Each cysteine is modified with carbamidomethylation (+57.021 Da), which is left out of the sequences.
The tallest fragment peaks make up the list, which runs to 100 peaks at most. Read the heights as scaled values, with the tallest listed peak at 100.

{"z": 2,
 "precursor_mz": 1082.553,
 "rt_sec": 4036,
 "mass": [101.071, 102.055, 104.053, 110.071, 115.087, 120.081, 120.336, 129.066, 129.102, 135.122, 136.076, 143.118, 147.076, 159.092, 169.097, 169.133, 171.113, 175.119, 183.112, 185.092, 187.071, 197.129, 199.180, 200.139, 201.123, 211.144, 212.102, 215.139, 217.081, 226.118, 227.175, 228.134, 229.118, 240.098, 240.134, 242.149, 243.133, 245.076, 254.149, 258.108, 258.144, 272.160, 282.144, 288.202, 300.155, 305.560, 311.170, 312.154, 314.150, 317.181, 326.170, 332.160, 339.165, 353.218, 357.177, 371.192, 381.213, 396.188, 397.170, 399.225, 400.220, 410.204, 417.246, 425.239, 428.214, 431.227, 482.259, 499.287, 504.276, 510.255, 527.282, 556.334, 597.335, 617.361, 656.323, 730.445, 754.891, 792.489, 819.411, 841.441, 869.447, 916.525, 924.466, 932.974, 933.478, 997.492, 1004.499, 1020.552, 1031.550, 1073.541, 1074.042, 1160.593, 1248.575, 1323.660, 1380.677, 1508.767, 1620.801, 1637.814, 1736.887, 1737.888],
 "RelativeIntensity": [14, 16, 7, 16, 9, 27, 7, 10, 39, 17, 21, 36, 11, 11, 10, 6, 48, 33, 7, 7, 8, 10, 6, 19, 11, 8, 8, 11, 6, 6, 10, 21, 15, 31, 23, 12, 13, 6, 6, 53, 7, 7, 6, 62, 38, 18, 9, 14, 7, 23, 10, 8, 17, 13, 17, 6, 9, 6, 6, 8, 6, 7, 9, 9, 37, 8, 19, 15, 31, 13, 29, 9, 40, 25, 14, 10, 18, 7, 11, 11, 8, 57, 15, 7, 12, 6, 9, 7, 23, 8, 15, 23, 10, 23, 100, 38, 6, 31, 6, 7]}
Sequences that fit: {"GLEQVEKGYEDWLLSEIR": 0.99}
Modified residues: none; Share of listed intensity explained: 72%; Bond coverage: 16 of 17; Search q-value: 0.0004; Organism: Mus musculus
Assigned peaks: 175.119: y1 +R; 288.202: y2 +I; 417.246: y3 +E; 504.276: y4 +S; 617.361: y5 +L; 730.445: y6 +L; 916.525: y7 +W; 1031.550: y8 +D; 1160.593: y9 +E; 1323.660: y10 +Y; 1380.677: y11 +G; 1508.767: y12 +K; 754.891: y12^2; 1637.814: y13 +E; 819.411: y13^2; 1736.887: y14 +V; 932.974: y15^2 +Q; 997.492: y16^2 +E; 171.113: b2 +GL; 300.155: b3 +E; 428.214: b4 +Q; 527.282: b5 +V; 656.323: b6 +E; 841.441: b8 +KG; 1004.499: b9 +Y; 1248.575: b11 +ED; 400.220: y3-NH3; 1620.801: y13-NH3; 924.466: y15-NH3^2; 282.144: b3-H2O; 410.204: b4-H2O; 510.255: b5-NH3; 143.118: a2; 272.160: a3; 499.287: a5; 1073.541: precursor-H2O^2; 1074.042: precursor-NH3^2; 183.112: int(LS-H2O); 199.180: int(LL-CO); 200.139: int(QV-CO); 201.123: int(LS); 215.139: int(LE-CO); 217.081: int(SE); 227.175: int(LL); 228.134: int(QV); 229.118: int(VE); 240.098: int(EQ-H2O); 240.134: int(EK-H2O); 243.133: int(LE); 245.076: int(ED); 258.108: int(EQ); 258.144: int(EK); 339.165: int(EQV-H2O); 357.177: int(EQV); 371.192: int(LEQ); 101.071: immonium Q; 102.055: immonium E; 136.076: immonium Y; 159.092: immonium W; 933.478: y15^2 isotope; 1737.888: y14 isotope

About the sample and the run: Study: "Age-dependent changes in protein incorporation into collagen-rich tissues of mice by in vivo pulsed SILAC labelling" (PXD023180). The sample was taken from Mus musculus. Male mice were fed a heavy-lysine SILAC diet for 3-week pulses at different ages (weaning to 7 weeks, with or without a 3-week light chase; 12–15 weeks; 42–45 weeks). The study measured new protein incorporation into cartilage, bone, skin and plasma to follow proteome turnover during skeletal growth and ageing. Recorded for this sample: treatment: pulsed SILAC heavy lysine diet. Protein cleavage by trypsin. Fragmentation was done with HCD.